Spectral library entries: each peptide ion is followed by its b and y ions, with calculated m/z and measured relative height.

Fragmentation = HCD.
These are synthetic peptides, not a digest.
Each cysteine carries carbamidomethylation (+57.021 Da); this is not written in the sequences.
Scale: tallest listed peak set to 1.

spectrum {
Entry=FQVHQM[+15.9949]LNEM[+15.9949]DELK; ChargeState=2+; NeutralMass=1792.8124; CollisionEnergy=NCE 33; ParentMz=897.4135
147.113 <0.405> y1
260.197 <0.521> y2
276.134 <1.000> b2
375.203 <0.161> b3
389.239 <0.203> y3
504.266 <0.100> y4
507.745 <0.021> b8++
512.262 <0.341> b4
572.266 <0.069> b9++
640.320 <0.318> b5
645.784 <0.025> b10++
651.302 <0.113> y5
703.297 <0.075> b11++
710.316 <0.339> y11++
759.850 <0.127> y12++
767.819 <0.038> b12++
780.344 <0.064> y6
787.356 <0.145> b6
823.879 <0.019> y13++
894.387 <0.147> y7
900.440 <0.165> b7
1007.471 <0.115> y8
1014.483 <0.110> b8
1143.525 <0.098> b9
1282.565 <0.104> y10
1290.561 <0.017> b10
1405.588 <0.035> b11
1419.624 <0.083> y11
1534.630 <0.022> b12
}

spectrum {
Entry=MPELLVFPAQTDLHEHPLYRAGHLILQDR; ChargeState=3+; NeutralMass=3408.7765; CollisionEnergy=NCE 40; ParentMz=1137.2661
175.119 <0.885> y1
229.101 <0.225> b2
290.146 <0.079> y2
358.143 <1.000> b3
418.204 <0.068> y3
471.227 <0.313> b4
531.289 <0.111> y4
584.311 <0.187> b5
644.373 <0.054> y5
683.380 <0.050> b6
757.457 <0.054> y6
776.441 <0.081> y13++
844.971 <0.176> y14++
894.516 <0.038> y7
909.492 <0.055> y15++
951.537 <0.080> y8
978.022 <0.069> y16++
1022.574 <0.117> y9
1034.564 <0.242> y17++
1290.675 <0.147> y22++
1364.209 <0.048> y23++
}

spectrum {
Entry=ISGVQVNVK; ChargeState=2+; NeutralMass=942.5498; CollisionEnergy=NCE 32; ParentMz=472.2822
147.113 <0.063> y1
201.123 <0.280> b2
246.181 <0.033> y2
258.145 <0.057> b3
294.179 <0.011> y5++
343.713 <0.025> y6++
357.213 <0.013> b4
360.224 <0.229> y3
415.740 <0.023> y8++
459.293 <0.201> y4
587.351 <0.289> y5
686.420 <0.069> y6
743.441 <0.605> y7
830.473 <1.000> y8
}

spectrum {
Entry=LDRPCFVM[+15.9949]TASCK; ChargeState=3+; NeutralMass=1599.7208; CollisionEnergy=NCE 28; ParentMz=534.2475
147.113 <0.050> y1
229.118 <0.041> b2
283.634 <0.034> y5++
307.143 <0.127> y2
321.655 <0.154> b5++
357.151 <0.135> y6++
385.219 <0.114> b3
394.175 <0.353> y3
395.189 <0.396> b6++
406.686 <0.071> y7++
444.723 <0.422> b7++
465.213 <0.343> y4
518.241 <0.232> b8++
566.260 <0.876> y5
568.765 <0.047> b9++
608.762 <0.051> y10++
642.303 <0.377> b5
686.812 <0.095> y11++
713.296 <1.000> y6
744.326 <0.280> y12++
789.371 <0.993> b6
812.364 <0.120> y7
888.440 <0.486> b7
959.432 <0.029> y8
1035.475 <0.055> b8
}

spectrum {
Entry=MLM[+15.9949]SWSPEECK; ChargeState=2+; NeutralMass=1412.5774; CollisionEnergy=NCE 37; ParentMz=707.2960
147.113 <0.115> y1
245.132 <0.242> b2
307.143 <0.606> y2
392.167 <0.110> b3
436.186 <0.187> y3
565.229 <0.055> y4
662.281 <1.000> y5
749.313 <0.559> y6
935.393 <0.139> y7
1022.425 <0.262> y8
1169.460 <0.038> y9
}

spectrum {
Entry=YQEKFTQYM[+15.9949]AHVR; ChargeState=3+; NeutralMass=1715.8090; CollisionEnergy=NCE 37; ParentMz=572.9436
175.119 <0.757> y1
206.127 <0.066> y3++
274.187 <0.373> y2
292.129 <0.629> b2
315.163 <0.071> y5++
411.246 <0.542> y3
421.172 <0.112> b3
482.283 <1.000> y4
629.319 <0.475> y5
648.830 <0.080> y10++
696.335 <0.088> b5
792.382 <0.521> y6
920.441 <0.221> y7
925.441 <0.106> b7
1021.488 <0.325> y8
1088.505 <0.092> b8
1168.557 <0.084> y9
}